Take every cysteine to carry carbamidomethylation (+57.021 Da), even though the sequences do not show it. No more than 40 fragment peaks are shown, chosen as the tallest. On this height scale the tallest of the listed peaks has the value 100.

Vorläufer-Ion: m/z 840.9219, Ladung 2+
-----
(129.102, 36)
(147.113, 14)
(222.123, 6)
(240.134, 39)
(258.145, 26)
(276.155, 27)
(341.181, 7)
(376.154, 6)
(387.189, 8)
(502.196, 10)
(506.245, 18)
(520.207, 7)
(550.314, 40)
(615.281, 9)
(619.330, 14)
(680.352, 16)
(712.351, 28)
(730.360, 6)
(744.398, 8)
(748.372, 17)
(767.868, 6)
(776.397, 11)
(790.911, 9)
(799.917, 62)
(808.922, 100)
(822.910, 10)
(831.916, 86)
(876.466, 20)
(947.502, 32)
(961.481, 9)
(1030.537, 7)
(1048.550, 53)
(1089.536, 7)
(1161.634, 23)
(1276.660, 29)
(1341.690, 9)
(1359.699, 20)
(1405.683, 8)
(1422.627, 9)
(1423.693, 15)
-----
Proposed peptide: EKM[Oxidation]DLTAKELTEEK (prob. 99%)
Mods: oxidation on M3
Formula: C70H121N17O28S
Monoisotopic mass: 1679.8288 Da
Explained intensity: 79%
Bond coverage: 11 of 13
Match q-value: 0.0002
Protein's organism: Homo sapiens
Fragment matches:
| m/z | ion |
|---|---|
| 129.102 | y1-18 |
| 147.113 | y1 |
| 240.134 | b2-18 |
| 258.145 | b2 |
| 276.155 | y2 |
| 341.181 | b3-64 |
| 376.154 | int(M[Oxidation]DL) |
| 387.189 | y3-18 |
| 502.196 | b4-18 |
| 506.245 | y4 |
| 520.207 | b4 |
| 615.281 | b5-18 |
| 619.330 | y5 |
| 680.352 | y12-64^2 |
| 712.351 | y12^2 |
| 730.360 | y6-18 |
| 744.398 | y13-64^2 |
| 748.372 | y6 |
| 767.868 | b13^2 |
| 776.397 | y13^2 |
| 808.922 | precursor-64^2 |
| 831.916 | precursor-18^2 |
| 876.466 | y7 |
| 947.502 | y8 |
| 1030.537 | y9-18 |
| 1048.550 | y9 |
| 1161.634 | y10 |
| 1341.690 | b12-64 |
| 1359.699 | y12-64 |
| 1405.683 | b12 |
| 1423.693 | y12 |

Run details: The sample under study is from Homo sapiens. The protease here was trypsin. Precursors were fragmented using HCD; instrument: Q Exactive.